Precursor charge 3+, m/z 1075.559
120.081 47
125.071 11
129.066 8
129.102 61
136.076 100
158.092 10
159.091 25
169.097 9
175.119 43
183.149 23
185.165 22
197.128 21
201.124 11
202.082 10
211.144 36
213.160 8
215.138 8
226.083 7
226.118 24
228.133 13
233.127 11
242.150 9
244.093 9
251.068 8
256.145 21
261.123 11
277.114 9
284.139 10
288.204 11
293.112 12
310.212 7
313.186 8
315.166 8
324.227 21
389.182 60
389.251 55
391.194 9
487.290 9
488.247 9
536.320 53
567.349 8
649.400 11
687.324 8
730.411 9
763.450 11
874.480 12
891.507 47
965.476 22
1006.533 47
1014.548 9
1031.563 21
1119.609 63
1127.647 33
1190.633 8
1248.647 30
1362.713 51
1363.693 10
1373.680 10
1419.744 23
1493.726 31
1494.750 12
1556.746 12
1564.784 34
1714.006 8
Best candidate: DKPILYVNALYELQAMNELDQNLFTLR, firm
Mods: none
Elemental formula: C146H230N36O44S
Intensity explained: 68%
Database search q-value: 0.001
Protein: Aminopeptidase P (APP, A0A144A2H0)
Species: Plasmodium falciparum
Order not fixed by the main ion series: D1-L5, V7-A9, Y11-E12, L13-Q14
What each peak is: 136.076 -> imm. Y; 1119.609 -> y9+; 389.251 -> y3+; 536.320 -> y4+; 1362.713 -> y11+; 1006.533 -> y8+; 891.507 -> y7+; 120.081 -> imm. F; 175.119 -> y1+; 211.144 -> int PI; 1564.784 -> y13+; 1127.647 -> b10+; 1493.726 -> y12+; 1248.647 -> y10+; 226.118 -> b2-H2O+; 183.149 -> int PI-CO; 1419.744 -> b12+; 324.227 -> int PIL; 197.128 -> int TL-H2O; 228.133 -> int NL; 293.112 -> int YE; 874.480 -> y7-NH3+; 763.450 -> y6+; 649.400 -> y5+; 288.204 -> y2+; 158.092 -> y1-NH3+; 242.150 -> int LQ; 487.290 -> int PILY; 1014.548 -> b9+; 730.411 -> b6+; 244.093 -> int NE; 215.138 -> int TL; 313.186 -> a3+; 567.349 -> b5+; 226.083 -> int NE-H2O

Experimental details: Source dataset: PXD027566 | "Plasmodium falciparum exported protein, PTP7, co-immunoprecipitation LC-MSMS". The biological source of the sample is Plasmodium falciparum 3D7. Experimental condition: material: infected red blood cells, mid-trophozoite stage; genotype: PTP7-GFP endogenous tag; treatment: GFP-Trap pull-down of PTP7-GFP; time: mid-trophozoite stage; medium: RPMI 1640 with human serum and AlbuMAX II, human red blood cells; extract: co-immunoprecipitation eluate (GFP-Trap). The protease used was trypsin. Instrument | Q Exactive HF.